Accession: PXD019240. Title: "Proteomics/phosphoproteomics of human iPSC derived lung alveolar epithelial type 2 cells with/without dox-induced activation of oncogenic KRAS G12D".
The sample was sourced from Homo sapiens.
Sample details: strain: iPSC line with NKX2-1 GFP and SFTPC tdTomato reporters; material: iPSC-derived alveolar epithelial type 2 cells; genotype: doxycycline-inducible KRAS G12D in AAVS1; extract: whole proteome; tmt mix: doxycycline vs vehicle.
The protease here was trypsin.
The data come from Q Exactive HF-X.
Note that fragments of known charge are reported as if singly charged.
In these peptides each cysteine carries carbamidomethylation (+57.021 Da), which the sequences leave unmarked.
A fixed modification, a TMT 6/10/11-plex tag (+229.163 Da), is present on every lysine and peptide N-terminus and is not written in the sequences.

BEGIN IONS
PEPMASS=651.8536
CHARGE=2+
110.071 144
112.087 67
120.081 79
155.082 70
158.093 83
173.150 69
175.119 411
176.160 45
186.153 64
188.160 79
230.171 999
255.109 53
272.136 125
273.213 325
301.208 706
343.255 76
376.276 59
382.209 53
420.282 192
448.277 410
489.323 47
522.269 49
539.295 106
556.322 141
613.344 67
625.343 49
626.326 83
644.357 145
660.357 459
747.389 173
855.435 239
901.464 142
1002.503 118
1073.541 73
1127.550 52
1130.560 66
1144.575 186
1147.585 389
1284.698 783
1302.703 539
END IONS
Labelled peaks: y1 175.119; y5 556.322; y8 855.435; y9 1002.503; b1 301.208; b2 448.277; b4 660.357; b5 747.389; b7 901.464; y1-17 158.093; y2-17 272.136; y5-17 539.295; y6-18 625.343; y6-17 626.326; a1 273.213; a2 420.282; prec 1302.703; int. PG 155.082; int. PGLN 382.209; imm. R-17 112.087; imm. F 120.081; tag ion 230.171
Proposed sequence: AFPDSPGLNR, probability 0.99
Molecular formula: C55[13C]4H92N15[15N]O17; Calculated monoisotopic mass: 1301.6931 Da; Precursor error: -0.3 ppm; Share of listed intensity explained: 69%; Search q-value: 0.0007; Stretches of unproven order: P3-D4, P6-G7, L8-N9